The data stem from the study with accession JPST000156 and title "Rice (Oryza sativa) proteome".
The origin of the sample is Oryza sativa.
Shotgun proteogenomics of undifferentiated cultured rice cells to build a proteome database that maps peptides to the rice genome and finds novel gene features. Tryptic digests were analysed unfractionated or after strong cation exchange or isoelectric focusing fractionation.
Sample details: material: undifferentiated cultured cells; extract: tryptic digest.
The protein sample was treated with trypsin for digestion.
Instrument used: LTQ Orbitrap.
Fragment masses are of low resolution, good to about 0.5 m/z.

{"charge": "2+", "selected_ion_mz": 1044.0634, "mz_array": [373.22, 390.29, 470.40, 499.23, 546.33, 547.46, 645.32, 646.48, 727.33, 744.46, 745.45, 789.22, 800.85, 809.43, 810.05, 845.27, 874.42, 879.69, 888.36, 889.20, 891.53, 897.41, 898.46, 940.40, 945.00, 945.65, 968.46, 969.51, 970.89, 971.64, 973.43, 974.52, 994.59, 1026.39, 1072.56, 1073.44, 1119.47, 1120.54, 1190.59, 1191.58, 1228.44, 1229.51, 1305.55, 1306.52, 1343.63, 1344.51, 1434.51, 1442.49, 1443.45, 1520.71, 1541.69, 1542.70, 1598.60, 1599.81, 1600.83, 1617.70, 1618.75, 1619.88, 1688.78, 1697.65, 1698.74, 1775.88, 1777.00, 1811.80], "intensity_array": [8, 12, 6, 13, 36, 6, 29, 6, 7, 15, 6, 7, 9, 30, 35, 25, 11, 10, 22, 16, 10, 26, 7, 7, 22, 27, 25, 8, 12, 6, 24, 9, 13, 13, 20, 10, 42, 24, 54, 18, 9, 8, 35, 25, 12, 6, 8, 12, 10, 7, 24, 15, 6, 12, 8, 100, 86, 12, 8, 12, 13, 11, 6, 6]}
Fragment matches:
390.29: y3
546.33: y5
645.32: y6
744.46: y7
891.53: y8
1119.47: y10
1190.59: y11
1305.55: y12
1520.71: y14
1617.70: y15
809.43: y15²⁺
1688.78: y16
1775.88: y17
888.36: y17²⁺
945.00: y18²⁺
994.59: y19²⁺
470.40: b5
897.41: b9
968.46: b10
1343.63: b13
1541.69: b15
1811.80: b18
970.89: b19²⁺
373.22: y3-NH3
727.33: y7-NH3
874.42: y8-NH3
1599.81: y15-H2O
940.40: a10
547.46: y5 isotope
646.48: y6 isotope
745.45: y7 isotope
898.46: b9 isotope
969.51: b10 isotope
1120.54: y10 isotope
1191.58: y11 isotope
1306.52: y12 isotope
1344.51: b13 isotope
1542.70: b15 isotope
1600.83: y15-H2O isotope
1618.75: y15 isotope
1777.00: y17 isotope
Peptide: VVISAPSKDAPMFVVGVNEK, 99%
Calculated mass: 2086.1133 Da
Bonds covered: 16 of 19
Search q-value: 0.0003
Order not shown by the fragments: S7-K8, P11-M12, G16-V17